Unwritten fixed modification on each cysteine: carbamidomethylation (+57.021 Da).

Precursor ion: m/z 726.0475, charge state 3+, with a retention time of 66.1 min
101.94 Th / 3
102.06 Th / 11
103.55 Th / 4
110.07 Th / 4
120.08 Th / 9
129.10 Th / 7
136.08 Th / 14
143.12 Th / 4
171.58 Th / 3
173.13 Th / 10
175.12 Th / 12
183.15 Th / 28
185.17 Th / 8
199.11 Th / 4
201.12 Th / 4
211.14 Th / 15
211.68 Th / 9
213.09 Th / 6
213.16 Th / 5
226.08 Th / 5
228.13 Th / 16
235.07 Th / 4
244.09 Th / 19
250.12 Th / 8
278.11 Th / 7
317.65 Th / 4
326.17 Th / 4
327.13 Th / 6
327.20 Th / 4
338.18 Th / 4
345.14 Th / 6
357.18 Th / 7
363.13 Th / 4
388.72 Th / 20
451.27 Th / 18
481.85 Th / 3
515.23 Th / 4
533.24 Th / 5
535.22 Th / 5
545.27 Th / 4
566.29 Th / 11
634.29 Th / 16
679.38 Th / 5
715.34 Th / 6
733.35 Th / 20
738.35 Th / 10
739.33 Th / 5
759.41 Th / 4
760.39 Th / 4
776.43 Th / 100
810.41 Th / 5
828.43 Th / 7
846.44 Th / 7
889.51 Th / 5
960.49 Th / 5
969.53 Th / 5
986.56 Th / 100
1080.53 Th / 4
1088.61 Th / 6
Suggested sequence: VTSM[Oxidation]QAVINETPLPIDLYR
Match probability: 0.99
Elemental formula: C96H158N24O31S
Theoretical neutral mass: 2175.1246 Da
Precursor mass error: -1.8 ppm
Backbone bonds with an ion: 13 of 18
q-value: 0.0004
Precursor neutral mass: 2175.121 Da
Residues whose order the peaks leave open: V1-T2, S3-A6, E10-T11
Fragment matches: 102.06 (Imm-E), 136.08 (Imm-Y), 173.13 (a2+), 175.12 (y1+), 183.15 (int PL-CO), 185.17 (int VI-CO), 199.11 (int TP), 201.12 (b2+), 211.14 (int PL), 213.16 (int VI), 226.08 (int NE-H2O), 228.13 (int IN), 235.07 (int SM[Oxidation]), 244.09 (int NE), 326.17 (int PID), 327.13 (int NET-H2O), 327.20 (int VIN), 338.18 (y2+), 345.14 (int NET), 357.18 (int INE), 363.13 (int SM[Oxidation]Q), 388.72 (y6++), 451.27 (y3+), 566.29 (y4+), 634.29 (b6+), 679.38 (y5+), 715.34 (b7-H2O+), 733.35 (b7+), 759.41 (y6-NH3+), 776.43 (y6+), 828.43 (b8-H2O+), 846.44 (b8+), 889.51 (y7+), 960.49 (b9+), 969.53 (y8-NH3+), 986.56 (y8+)

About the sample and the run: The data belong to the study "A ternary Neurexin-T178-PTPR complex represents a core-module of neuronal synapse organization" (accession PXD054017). Species listed for the study: Mus musculus and Rattus norvegicus. The digest was prepared with trypsin.